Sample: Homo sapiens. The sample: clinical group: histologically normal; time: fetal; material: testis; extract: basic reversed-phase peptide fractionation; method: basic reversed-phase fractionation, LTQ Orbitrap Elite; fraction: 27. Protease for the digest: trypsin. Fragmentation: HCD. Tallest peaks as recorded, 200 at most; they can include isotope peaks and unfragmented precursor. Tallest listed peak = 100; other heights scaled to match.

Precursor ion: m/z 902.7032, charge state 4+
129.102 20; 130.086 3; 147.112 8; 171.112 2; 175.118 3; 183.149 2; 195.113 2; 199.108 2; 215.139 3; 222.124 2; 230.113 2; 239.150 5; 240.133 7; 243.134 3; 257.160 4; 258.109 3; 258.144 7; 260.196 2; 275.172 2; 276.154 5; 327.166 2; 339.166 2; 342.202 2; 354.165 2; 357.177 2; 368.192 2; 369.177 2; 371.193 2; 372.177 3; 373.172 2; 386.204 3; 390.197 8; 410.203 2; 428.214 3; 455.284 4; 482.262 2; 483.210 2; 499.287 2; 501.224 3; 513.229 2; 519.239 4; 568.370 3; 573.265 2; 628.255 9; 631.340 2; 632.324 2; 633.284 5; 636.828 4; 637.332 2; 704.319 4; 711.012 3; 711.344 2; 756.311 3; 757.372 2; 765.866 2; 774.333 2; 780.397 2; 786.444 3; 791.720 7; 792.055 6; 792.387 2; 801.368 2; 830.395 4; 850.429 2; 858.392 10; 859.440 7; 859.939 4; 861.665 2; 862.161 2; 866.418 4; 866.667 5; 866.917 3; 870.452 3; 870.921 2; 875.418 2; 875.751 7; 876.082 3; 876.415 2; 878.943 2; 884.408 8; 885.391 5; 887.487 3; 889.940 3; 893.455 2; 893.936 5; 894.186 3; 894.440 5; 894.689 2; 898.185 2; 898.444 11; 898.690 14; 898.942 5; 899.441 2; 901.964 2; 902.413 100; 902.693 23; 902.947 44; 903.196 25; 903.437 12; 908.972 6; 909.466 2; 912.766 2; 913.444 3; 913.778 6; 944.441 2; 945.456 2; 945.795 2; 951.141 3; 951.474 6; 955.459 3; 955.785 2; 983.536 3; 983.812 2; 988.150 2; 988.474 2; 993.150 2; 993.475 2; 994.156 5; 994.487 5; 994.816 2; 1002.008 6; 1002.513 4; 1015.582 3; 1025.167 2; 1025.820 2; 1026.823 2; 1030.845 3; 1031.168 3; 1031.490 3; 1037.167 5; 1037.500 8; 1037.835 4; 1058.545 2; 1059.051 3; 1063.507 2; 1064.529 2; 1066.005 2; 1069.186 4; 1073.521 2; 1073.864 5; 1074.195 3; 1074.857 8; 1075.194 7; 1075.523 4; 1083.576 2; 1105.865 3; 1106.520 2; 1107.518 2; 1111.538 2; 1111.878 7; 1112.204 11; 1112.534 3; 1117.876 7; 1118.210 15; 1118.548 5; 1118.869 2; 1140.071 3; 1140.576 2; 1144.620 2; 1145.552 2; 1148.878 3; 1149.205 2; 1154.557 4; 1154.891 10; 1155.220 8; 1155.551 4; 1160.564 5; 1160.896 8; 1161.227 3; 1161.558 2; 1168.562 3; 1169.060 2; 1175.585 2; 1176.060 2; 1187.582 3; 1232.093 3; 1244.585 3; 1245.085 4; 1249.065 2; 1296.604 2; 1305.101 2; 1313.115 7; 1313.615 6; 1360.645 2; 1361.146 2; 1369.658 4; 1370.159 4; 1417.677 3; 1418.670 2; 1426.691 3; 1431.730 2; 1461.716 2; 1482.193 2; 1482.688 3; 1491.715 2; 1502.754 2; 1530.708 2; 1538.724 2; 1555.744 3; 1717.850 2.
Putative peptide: KQELEEILHDLESRVEEEEERN(+0.98)QILQNEK
Confidence: 45%
Runners-up: KQELEEILHDLESRVEEEEERNQILQ(+0.98)NEK [25%]; KQELEEILHDLESRVEEEEERNQ(+0.98)ILQNEK [20%]
The site of the modification is ambiguous.
Protein: Myosin-10 (MYH10, P35580) | Species: Homo sapiens
Explained peaks, taking the likeliest candidate:
902.947 → parent++++ isotope
903.196 → parent++++ 2nd isotope
902.693 → parent++++
129.102 → y1-H2O+
1118.210 → y27+++ isotope
898.690 → parent-NH3++++ isotope
898.444 → parent-NH3++++
1112.204 → b27+++ 2nd isotope
1154.891 → b28+++ isotope
1160.896 → y28+++ isotope
1037.500 → y25+++ isotope
1155.220 → b28+++ 2nd isotope
147.112 → y1+
1074.857 → y26+++
390.197 → y3+
1117.876 → y27+++
791.720 → y19+++
1111.878 → b27+++ isotope
1313.115 → y21++
240.133 → b2-NH3+
875.751 → y21+++
258.144 → y2-H2O+
1075.194 → y26+++ isotope
792.055 → y19+++ isotope
1313.615 → y21++ isotope
951.474 → y23+++ isotope
913.778 → y22+++ isotope
1037.167 → y25+++
994.156 → y24+++
276.154 → y2+
1073.864 → b26+++ isotope
898.942 → parent-NH3++++ 2nd isotope
1160.564 → y28+++
1118.548 → y27+++ 2nd isotope
239.150 → b2-H2O+
994.487 → y24+++ isotope
1370.159 → y22++ isotope
1369.658 → y22++
1155.551 → b28+++ 3rd isotope
1037.835 → y25+++ 2nd isotope
1245.085 → y20++ isotope
1075.523 → y26+++ 2nd isotope
1154.557 → b28+++
830.395 → y13++
257.160 → b2+
636.828 → y10++
913.444 → y22+++
1112.534 → b27+++ 3rd isotope
258.109 → int QE
130.086 → y1-NH3+
1030.845 → b25+++
951.141 → y23+++
1417.677 → y23-NH3++
1074.195 → b26+++ 2nd isotope
1161.227 → y28+++ 2nd isotope
1244.585 → y20++
983.536 → b8+
372.177 → int ELE
876.082 → y21+++ isotope
711.012 → y17+++
215.139 → int EL-CO
386.204 → b3+
243.134 → int EL
1168.562 → b19++
870.452 → b7+
955.459 → b23+++
501.224 → y4-NH3+
1482.688 → y24-NH3++ isotope
711.344 → y17+++ isotope
1360.645 → y22-H2O++
1482.193 → y24-NH3++
876.415 → y21+++ 2nd isotope
1361.146 → y22-H2O++ isotope
368.192 → b3-H2O+
994.816 → y24+++ 2nd isotope
637.332 → y10++ isotope
1111.538 → b27+++
499.287 → b4+
1161.558 → y28+++ 3rd isotope
1169.060 → b19++ isotope
631.340 → y5+
357.177 → int N(+0.98)QI
373.172 → y3-NH3+
354.165 → int ELE-H2O
1066.005 → y17++
955.785 → b23+++ isotope
765.866 → y12++
993.150 → b24+++
230.113 → int QE-CO
1073.521 → b26+++
792.387 → y19+++ 2nd isotope
898.185 → parent-H2O++++
757.372 → b6+
369.177 → b3-NH3+
944.441 → y15++
912.766 → b22+++
371.193 → int QEL
482.262 → b4-NH3+